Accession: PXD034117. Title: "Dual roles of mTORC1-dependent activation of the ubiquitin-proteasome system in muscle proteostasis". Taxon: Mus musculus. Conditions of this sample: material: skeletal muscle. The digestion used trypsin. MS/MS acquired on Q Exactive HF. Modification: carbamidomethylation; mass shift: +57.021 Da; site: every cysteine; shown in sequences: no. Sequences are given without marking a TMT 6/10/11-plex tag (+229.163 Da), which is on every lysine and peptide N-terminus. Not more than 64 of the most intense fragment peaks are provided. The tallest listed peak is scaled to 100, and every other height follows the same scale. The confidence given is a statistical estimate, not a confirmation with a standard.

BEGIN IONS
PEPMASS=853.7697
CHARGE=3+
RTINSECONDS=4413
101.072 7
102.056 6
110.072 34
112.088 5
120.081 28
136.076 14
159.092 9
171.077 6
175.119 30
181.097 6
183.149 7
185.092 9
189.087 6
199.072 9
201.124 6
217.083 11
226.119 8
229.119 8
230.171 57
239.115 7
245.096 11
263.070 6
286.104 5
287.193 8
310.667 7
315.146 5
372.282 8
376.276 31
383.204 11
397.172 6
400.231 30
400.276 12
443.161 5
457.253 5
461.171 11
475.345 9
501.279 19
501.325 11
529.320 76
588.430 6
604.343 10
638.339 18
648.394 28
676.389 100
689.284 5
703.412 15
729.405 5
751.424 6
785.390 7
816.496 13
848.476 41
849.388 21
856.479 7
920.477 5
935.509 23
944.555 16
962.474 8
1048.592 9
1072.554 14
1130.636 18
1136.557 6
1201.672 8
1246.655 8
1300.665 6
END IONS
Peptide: GLEFPM(ox)TDLDM(ox)LSPIHTPQR
Reliability: 99%
Runners-up: -
Modifications: oxidation on M6 and oxidation on M11
Calculated mass: 2558.2712 Da
Precursor error: +6.3 ppm
Backbone bonds with an ion: 14 of 19
Residues whose order the peaks leave open: P5-M6, T7-D8, L9-M11, P18-Q19
Interpreted peaks:
175.119	y1 +R
400.231	y3 +PQ
501.279	y4 +T
638.339	y5 +H
751.424	y6 +I
848.476	y7 +P
935.509	y8 +S
1048.592	y9 +L
287.193	b1 +G
400.276	b2 +L
529.320	b3 +E
676.389	b4 +F
920.477	b6 +PM(ox)
1136.557	b8 +TD
383.204	y3-NH3
310.667	y5-H2O(2+)
1246.655	y11-CH4SO
856.479	b6-CH4SO
1072.554	b8-CH4SO
1300.665	b10-CH4SO
372.282	a2
501.325	a3
648.394	a4
185.092	SP internal
189.087	TD-CO internal
199.072	TD-H2O internal
201.124	LS internal
217.083	TD internal
226.119	PQ internal
229.119	DL internal
239.115	HT internal
245.096	PM(ox) internal
263.070	DM(ox) internal
461.171	PM(ox)TD internal
689.284	PM(ox)TDLD internal
101.072	imm(Q)
102.056	imm(E)
110.072	imm(H)
112.088	imm(R-NH3)
120.081	imm(F)
230.171	tag ion